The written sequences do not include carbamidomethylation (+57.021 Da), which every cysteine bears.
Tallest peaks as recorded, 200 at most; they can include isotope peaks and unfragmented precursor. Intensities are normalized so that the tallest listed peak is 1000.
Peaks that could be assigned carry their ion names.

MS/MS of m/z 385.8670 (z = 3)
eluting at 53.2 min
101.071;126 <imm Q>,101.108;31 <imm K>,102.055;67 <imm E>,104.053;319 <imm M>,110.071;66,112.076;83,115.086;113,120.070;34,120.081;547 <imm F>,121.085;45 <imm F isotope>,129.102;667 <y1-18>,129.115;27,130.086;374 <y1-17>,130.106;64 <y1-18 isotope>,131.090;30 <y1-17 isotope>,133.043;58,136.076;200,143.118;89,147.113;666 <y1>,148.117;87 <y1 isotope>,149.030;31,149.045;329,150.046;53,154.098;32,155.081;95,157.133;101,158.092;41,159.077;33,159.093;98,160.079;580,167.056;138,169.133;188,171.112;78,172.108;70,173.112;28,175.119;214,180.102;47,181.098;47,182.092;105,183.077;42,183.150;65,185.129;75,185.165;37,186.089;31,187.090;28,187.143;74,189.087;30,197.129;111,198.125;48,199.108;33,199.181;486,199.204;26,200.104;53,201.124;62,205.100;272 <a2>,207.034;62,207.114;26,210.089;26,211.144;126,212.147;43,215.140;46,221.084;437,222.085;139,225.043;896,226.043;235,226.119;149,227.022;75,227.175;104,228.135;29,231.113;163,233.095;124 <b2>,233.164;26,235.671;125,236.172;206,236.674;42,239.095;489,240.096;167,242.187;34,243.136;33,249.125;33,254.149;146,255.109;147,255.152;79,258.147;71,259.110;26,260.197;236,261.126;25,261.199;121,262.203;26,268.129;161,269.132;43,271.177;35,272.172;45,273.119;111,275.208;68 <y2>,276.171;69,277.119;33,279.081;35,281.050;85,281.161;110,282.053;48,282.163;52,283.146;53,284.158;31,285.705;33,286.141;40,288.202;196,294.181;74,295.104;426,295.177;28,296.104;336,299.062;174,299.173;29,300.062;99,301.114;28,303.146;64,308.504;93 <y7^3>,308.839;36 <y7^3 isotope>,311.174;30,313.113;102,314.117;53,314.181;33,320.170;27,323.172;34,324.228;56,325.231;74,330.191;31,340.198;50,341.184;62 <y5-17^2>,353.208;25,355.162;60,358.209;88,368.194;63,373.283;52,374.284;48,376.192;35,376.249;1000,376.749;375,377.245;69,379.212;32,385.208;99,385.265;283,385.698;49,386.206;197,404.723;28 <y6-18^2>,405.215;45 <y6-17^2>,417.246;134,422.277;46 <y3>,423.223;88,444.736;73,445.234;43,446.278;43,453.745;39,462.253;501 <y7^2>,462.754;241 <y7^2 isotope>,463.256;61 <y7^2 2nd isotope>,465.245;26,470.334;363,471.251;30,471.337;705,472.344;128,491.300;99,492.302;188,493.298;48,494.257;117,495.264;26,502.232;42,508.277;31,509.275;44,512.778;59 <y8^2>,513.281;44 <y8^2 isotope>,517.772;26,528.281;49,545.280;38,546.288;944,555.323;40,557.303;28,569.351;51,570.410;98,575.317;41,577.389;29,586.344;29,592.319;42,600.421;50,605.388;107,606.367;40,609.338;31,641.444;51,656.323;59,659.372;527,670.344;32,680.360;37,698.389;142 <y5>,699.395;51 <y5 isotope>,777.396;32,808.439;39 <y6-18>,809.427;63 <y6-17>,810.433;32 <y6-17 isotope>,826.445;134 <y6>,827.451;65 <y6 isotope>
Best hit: MTPQEFFKK (confident, 99%)
PTMs: none
Chemical formula: C54H82N12O14S
Theoretical neutral mass: 1154.5794 Da
Precursor mass error: -0.2 ppm
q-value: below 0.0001
Neutral mass: 1154.579 Da
Residues whose order the peaks leave open: E5-F6

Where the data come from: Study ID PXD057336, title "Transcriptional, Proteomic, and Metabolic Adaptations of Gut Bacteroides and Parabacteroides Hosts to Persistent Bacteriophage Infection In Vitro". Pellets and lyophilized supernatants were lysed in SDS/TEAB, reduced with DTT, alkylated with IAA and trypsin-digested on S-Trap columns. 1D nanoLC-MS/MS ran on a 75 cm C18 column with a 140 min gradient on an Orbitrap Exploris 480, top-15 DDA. Protease: trypsin. Instrument: Orbitrap Exploris 480 (fragmentation by HCD).